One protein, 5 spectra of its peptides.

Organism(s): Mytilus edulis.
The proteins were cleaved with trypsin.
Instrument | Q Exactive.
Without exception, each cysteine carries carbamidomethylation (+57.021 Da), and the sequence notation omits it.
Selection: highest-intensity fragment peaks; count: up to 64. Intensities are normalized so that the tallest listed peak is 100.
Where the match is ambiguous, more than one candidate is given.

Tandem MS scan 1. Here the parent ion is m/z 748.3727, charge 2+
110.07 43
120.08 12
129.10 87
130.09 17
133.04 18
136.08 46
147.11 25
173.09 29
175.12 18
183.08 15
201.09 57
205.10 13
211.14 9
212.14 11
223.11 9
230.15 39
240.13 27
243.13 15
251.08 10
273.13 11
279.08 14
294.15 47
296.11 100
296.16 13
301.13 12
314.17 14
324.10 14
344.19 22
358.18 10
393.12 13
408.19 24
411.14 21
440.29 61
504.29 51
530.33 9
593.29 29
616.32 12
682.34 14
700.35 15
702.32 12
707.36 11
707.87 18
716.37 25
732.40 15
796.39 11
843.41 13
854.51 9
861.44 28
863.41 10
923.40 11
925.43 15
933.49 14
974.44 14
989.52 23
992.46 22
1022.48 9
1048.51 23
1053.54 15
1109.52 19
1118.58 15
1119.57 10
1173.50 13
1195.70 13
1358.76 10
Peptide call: EALEKEYEPLM(ox)K (99%)
Ion assignments: y1 +K 147.11 | y2 +M(ox) 294.15 | y4 +PL 504.29 | y6 +YE 796.39 | y7 +E 925.43 | b2 +EA 201.09 | b3 +L 314.17 | b6 +EKE 700.35 | b7 +Y 863.41 | b8 +E 992.46 | y1-18 129.10 | y1-17 130.09 | y2-64 230.15 | y4-64 440.29 | y6-64 732.40 | y7-64 861.44 | y8-64 989.52 | y9-64 1118.58 | b2-18 183.08 | b3-18 296.16 | b6-18 682.34 | b8-18 974.44 | b10-17^2 593.29 | a2 173.09 | p-64^2 716.37 | PLM(ox) internal 358.18 | Imm-Y 136.08

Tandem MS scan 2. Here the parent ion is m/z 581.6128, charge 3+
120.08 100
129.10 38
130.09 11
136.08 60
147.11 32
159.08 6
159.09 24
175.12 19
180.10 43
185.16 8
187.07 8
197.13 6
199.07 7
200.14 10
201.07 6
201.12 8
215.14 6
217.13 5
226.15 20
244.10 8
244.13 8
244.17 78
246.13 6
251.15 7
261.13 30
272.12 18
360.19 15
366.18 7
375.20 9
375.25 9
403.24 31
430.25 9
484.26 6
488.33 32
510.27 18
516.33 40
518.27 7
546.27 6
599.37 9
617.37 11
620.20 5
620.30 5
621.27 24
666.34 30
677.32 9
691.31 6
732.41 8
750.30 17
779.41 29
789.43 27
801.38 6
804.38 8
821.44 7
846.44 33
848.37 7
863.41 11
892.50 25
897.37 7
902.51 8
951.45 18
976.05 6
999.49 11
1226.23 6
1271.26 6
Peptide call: RVFITDNFEDMMPK (99%)
Ion assignments: y1 +K 147.11 | y2 +P 244.17 | y3 +M 375.20 | y5 +DM 621.27 | y6 +E 750.30 | y7 +F 897.37 | b3 +RVF 403.24 | b4 +I 516.33 | b5 +T 617.37 | b6 +D 732.41 | b7 +N 846.44 | y1-18 129.10 | y1-17 130.09 | y2-18 226.15 | b2-17^2 120.08 | b5-18 599.37 | a3 375.25 | a4 488.33

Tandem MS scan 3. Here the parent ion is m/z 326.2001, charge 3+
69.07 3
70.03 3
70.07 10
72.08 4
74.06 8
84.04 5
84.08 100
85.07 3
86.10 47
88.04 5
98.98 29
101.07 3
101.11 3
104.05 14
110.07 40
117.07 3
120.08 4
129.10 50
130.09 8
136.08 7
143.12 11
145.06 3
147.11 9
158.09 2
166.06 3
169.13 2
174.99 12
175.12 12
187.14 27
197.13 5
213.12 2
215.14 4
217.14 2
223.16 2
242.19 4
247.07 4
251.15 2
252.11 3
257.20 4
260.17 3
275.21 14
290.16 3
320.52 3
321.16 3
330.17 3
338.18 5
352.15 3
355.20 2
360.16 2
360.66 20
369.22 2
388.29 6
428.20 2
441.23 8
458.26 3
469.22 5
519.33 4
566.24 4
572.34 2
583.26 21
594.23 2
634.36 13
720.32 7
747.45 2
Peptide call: KTLDMIKK (99%)
Ion assignments: y1 +K 147.11 | y1^2 74.06 | y2 +K 275.21 | y3 +I 388.29 | y4 +M 519.33 | y4^2 260.17 | y5 +D 634.36 | y6 +L 747.45 | b4 458.26 | y1-18 129.10 | y1-17 130.09 | y2-18 257.20 | b2-17 213.12 | b4-17 441.23 | a1 101.11 | p-17^3 320.52 | TLD internal 330.17 | LDM internal 360.16 | Imm-K-17 84.08 | Imm-L/I 86.10 | Imm-D 88.04 | Imm-M 104.05

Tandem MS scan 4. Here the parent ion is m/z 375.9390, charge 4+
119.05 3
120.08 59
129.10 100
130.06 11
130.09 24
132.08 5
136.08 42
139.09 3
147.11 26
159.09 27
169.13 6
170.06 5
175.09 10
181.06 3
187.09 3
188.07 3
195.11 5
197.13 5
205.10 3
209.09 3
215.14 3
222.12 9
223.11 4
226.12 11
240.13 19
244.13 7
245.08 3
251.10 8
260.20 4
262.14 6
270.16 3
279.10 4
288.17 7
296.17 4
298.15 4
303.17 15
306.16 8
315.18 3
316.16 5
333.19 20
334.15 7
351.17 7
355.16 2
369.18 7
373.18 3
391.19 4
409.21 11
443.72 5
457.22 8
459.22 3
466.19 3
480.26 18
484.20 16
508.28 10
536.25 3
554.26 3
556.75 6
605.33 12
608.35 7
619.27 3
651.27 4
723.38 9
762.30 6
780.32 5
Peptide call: IEKEDYDKFWK (99%)
Ion assignments: y1 +K 147.11 | y2 +W 333.19 | y3 +F 480.26 | y4 +K 608.35 | y5 +D 723.38 | y6^2 +Y 443.72 | y1-18 129.10 | y1-17 130.09 | y2-18 315.18 | y2-17 316.16 | y4-17^2 296.17 | y8-18^2 556.75 | a2 215.14 | DKF internal 391.19 | YDKF internal 554.26 | Imm-F 120.08 | Imm-Y 136.08 | Imm-W 159.09

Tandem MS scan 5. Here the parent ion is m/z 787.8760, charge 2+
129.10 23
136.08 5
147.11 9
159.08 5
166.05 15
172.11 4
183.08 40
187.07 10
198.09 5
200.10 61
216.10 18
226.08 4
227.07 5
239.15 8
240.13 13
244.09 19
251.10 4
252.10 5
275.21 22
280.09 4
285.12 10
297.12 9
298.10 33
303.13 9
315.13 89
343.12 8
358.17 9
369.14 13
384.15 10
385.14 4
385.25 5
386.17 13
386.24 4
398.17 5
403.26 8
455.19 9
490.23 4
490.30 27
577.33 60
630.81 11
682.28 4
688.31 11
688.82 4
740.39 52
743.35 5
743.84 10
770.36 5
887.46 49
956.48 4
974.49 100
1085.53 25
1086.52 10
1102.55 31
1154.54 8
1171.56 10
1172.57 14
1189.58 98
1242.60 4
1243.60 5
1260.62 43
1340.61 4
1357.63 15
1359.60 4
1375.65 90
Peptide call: AQDASQSFYSSQKK (99%)
Ion assignments: y1 +K 147.11 | y2 +K 275.21 | y3 +Q 403.26 | y4 +S 490.30 | y5 +S 577.33 | y6 +Y 740.39 | y7 +F 887.46 | y8 +S 974.49 | y9 +Q 1102.55 | y10 +S 1189.58 | y11 +A 1260.62 | y11^2 630.81 | y12 +D 1375.65 | b2 +AQ 200.10 | b3 +D 315.13 | b4 +A 386.17 | y1-18 129.10 | y3-18 385.25 | y3-17 386.24 | y8-18 956.48 | y9-17 1085.53 | y10-18 1171.56 | y11-18 1242.60 | y11-17 1243.60 | y12-18 1357.63 | y13-18^2 743.35 | y13-17^2 743.84 | b2-17 183.08 | b3-18 297.12 | b3-17 298.10 | b4-17 369.14 | b5-18 455.19 | a2 172.11 | a4 358.17 | AS internal 159.08 | DA internal 187.07 | SQ-18 internal 198.09 | SQ internal 216.10 | QD internal 244.09 | YS internal 251.10 | SQS-18 internal 285.12 | SQS internal 303.13 | SFY internal 398.17 | Imm-Y 136.08 | y10-18+i 1172.57

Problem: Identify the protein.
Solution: HSP90B (MEDL_30224, A0A8S3SEB5).

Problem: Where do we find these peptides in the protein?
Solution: RVFITDNFEDMMPK (79-92), KTLDMIKK (131-138), IEKEDYDKFWK (139-149), EALEKEYEPLMK (272-283), AQDASQSFYSSQKK (333-346).

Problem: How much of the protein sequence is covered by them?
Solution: 14% of the sequence (59 out of 430 residues).